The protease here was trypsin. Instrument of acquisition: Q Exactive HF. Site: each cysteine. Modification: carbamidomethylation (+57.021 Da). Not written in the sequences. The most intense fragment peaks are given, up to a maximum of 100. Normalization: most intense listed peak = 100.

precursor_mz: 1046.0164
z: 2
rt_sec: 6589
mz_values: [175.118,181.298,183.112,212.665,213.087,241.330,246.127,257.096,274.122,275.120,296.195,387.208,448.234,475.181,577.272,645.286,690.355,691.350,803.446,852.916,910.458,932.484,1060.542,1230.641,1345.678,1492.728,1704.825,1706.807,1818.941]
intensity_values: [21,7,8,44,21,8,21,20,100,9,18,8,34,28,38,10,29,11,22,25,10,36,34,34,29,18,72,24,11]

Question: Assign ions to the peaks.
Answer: 175.118 y1, 448.234 y3, 577.272 y4, 690.355 y5, 803.446 y6, 932.484 y7, 1060.542 y8, 1230.641 y9, 1345.678 y10, 1492.728 y11, 1704.825 y13, 852.916 y13(2+), 274.122 b2, 387.208 b3, 246.127 a2, 213.087 internal PD, 475.181 internal PDFD, 645.286 internal PDFDK[Acetyl]

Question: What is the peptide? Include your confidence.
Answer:
1. LCLPDFDK[Acetyl]QELLECIR [99%]

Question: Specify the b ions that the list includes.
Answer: b2 and b3.